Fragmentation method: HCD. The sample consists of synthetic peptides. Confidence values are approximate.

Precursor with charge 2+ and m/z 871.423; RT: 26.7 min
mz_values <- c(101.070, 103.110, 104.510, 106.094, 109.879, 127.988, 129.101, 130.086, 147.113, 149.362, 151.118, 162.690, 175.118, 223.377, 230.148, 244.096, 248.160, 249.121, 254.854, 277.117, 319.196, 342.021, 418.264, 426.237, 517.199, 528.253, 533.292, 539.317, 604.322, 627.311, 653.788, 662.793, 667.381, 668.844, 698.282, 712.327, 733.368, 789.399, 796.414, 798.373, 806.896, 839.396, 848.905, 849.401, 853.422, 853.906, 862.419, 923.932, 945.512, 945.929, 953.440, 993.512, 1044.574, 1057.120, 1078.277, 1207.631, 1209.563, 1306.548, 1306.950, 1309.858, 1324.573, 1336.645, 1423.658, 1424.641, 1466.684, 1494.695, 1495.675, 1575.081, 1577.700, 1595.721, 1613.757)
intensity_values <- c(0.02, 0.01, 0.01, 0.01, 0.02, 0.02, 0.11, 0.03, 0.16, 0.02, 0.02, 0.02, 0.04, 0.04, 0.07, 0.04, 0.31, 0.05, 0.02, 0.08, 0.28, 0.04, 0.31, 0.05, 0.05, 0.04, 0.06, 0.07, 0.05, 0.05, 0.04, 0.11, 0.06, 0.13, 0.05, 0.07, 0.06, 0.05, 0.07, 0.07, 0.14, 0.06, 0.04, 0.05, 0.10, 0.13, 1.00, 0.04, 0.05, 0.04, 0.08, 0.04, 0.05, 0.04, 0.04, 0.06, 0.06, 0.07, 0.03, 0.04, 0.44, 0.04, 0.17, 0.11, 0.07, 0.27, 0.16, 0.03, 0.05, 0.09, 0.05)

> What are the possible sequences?
#1 EFEEYVRQQDVATK [0.99]

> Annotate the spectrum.
147.113  y1
248.160  y2
319.196  y3
418.264  y4
533.292  y5
789.399  y7
945.512  y8
1044.574  y9
1207.631  y10
604.322  y10²⁺
668.844  y11²⁺
733.368  y12²⁺
806.896  y13²⁺
277.117  b2
953.440  b7
1209.563  b9
1324.573  b10
662.793  b10²⁺
1423.658  b11
712.327  b11²⁺
1494.695  b12
1595.721  b13
798.373  b13²⁺
129.101  y1-H2O
130.086  y1-NH3
230.148  y2-H2O
517.199  b4-H2O
1306.548  b10-H2O
653.788  b10-H2O²⁺
1577.700  b13-H2O
249.121  a2
1466.684  a12
862.419  precursor-H2O²⁺
528.253  internal RQQD
101.070  imm Q

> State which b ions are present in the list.
b2, b7, b9, b10, b11, b12 and b13.

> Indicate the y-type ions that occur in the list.
y1, y2, y3, y4, y5, y7, y8, y9, y10, y11, y12 and y13.

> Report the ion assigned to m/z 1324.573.
The ion observed at m/z 1324.573 is b10. It represents the first 10 residues (EFEEYVRQQD), charge 1+.